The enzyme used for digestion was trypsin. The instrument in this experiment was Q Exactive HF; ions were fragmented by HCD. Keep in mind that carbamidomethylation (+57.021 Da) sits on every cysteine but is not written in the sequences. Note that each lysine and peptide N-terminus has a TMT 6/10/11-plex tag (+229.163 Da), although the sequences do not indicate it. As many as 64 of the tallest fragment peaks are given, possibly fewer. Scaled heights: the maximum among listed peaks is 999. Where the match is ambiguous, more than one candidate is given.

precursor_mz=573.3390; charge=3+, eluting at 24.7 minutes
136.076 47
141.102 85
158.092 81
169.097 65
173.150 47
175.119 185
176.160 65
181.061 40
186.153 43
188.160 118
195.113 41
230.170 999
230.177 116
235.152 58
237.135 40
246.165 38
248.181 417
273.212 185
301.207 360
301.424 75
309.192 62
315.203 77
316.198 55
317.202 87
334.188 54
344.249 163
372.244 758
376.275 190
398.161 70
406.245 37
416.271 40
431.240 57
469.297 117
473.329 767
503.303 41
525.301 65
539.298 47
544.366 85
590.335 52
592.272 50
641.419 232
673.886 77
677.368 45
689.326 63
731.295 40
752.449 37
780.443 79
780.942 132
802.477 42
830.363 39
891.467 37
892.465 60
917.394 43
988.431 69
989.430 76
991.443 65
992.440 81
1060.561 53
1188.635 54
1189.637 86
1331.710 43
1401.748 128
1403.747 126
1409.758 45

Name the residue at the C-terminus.
K, lysine.

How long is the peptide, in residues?
Peptide length = 12 residues.

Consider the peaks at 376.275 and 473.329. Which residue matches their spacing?
Gap of 97.054 observed, consistent with residue mass 97.053 for proline (P).

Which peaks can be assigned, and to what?
376.28: y1
473.33: y2
544.37: y3
641.42: y4
673.89: y10++
301.21: b1
372.24: b2
469.30: b3
539.30: b8++
752.45: y5-H2O
802.48: b6-NH3
1060.56: b8-NH3
273.21: a1
344.25: a2
141.10: AP-CO internal
169.10: AP internal
195.11: PP internal
230.17: whole tag

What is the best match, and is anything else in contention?
AAPPPREEPAPK
Confidence: almost certain

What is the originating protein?
Histone-lysine N-methyltransferase 2A (Kmt2a, P55200), residues 1241 to 1252.

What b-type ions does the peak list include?
b1, b2, b3 and b8.